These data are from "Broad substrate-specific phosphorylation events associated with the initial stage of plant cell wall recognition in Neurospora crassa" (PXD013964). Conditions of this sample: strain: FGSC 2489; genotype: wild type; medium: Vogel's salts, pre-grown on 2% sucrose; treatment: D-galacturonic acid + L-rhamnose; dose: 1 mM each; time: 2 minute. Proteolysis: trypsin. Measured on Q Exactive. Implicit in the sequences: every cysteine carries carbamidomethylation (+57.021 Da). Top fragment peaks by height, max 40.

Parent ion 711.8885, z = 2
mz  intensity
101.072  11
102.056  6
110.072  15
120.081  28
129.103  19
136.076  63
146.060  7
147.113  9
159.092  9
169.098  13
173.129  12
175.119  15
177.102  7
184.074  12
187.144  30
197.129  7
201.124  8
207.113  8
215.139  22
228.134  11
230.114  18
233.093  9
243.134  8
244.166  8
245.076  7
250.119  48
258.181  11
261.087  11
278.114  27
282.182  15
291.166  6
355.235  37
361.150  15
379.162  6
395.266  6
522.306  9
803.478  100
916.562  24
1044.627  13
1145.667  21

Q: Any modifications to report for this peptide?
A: No reportable modification.

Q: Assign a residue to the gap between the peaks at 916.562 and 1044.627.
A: The residue mass of glutamine (Q) is 128.059, which matches the gap of 128.065.

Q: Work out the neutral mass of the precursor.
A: With 1.00728 as the proton mass, (m/z − 1.00728) × 2 = 1421.762 Da.

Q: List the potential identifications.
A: NYTQLPAILSFR
Conf.: 99%

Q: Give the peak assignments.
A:
ion	m/z
imm. Q	101.072
imm. F	120.081
imm. Y	136.076
internal PA	169.098
internal LS-CO	173.129
y1+	175.119
internal LS	201.124
internal TQ	230.114
a2+	250.119
b2-NH3+	261.087
b2+	278.114
internal LPA	282.182
b3-H2O+	361.150
b3+	379.162
internal LPAI	395.266
y4+	522.306
y7+	803.478
y8+	916.562
y9+	1044.627
y10+	1145.667

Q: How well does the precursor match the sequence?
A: Calc. m/z 711.8906, error -3.0 ppm.

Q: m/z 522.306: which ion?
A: mz=522.306; ion=y4+; description=the last 4 residues (LSFR), charge 1+

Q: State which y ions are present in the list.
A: y1, y4, y7, y8, y9 and y10.